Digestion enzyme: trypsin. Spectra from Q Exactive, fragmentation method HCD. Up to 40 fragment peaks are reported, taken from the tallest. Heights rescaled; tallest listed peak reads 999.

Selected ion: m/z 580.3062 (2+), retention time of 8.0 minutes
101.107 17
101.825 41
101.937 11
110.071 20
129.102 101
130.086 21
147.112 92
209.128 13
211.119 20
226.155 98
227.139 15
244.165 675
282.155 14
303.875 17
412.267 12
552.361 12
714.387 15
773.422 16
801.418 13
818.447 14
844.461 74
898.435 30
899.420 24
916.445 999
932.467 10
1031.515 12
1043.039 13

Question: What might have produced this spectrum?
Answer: ARALSTNSDPK - almost certain, 99%

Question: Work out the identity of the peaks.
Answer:
101.107,immonium K
129.102,y1-H2O
130.086,y1-NH3
147.112,y1
211.119,b2-NH3
226.155,y2-H2O
227.139,y2-NH3
244.165,y2
282.155,b3-NH3
412.267,b4
714.387,b7
773.422,a8
801.418,b8
898.435,b9-H2O
899.420,b9-NH3
916.445,b9
932.467,y9

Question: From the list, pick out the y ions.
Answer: y1, y2 and y9.

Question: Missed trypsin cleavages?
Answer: 1, after R2.

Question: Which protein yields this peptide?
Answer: 3-oxoacyl-[acyl-carrier-protein] synthase, mitochondrial (OXSM, Q9NWU1), residues 251 to 261.